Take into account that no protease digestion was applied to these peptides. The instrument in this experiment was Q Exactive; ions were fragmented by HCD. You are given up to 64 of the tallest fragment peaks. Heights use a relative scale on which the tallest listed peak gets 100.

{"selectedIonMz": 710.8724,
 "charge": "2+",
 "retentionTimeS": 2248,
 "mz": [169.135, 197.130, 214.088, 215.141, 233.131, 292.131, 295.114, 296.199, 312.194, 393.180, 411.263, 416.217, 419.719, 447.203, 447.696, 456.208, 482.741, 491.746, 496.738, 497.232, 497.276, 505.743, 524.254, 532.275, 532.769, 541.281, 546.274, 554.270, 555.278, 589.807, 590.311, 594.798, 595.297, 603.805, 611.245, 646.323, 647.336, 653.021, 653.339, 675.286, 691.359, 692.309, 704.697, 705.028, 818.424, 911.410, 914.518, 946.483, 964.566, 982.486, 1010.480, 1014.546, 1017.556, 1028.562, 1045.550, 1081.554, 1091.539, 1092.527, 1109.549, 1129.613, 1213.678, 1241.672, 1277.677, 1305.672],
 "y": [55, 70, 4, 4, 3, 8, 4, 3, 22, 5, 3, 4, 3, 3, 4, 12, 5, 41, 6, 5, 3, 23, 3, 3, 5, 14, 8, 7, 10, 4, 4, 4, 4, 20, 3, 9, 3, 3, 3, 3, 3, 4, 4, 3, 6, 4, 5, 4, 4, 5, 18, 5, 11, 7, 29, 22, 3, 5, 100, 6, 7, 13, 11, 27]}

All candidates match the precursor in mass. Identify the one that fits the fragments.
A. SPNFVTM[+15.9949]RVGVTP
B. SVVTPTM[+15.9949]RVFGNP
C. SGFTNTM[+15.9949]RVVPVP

Option C.

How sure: 0.99
Peak assignments: 215.141 (y2 +VP); 312.194 (y3 +P); 411.263 (y4 +V); 914.518 (y8); 1028.562 (y9 +N); 1129.613 (y10 +T); 292.131 (b3 +SGF); 393.180 (b4 +T); 911.410 (b8); 456.208 (b8^2); 1010.480 (b9 +V); 505.743 (b9^2); 1109.549 (b10 +V); 555.278 (b10^2); 603.805 (b11^2 +P); 1305.672 (b12 +V); 653.339 (b12^2); 197.130 (y2-18); 964.566 (y9-64); 447.203 (b8-18^2); 447.696 (b8-17^2); 946.483 (b9-64); 496.738 (b9-18^2); 497.232 (b9-17^2); 1045.550 (b10-64); 1091.539 (b10-18); 1092.527 (b10-17); 546.274 (b10-18^2); 594.798 (b11-18^2); 595.297 (b11-17^2); 1241.672 (b12-64); 982.486 (a9); 1081.554 (a10); 1277.677 (a12); 296.199 (int VVP)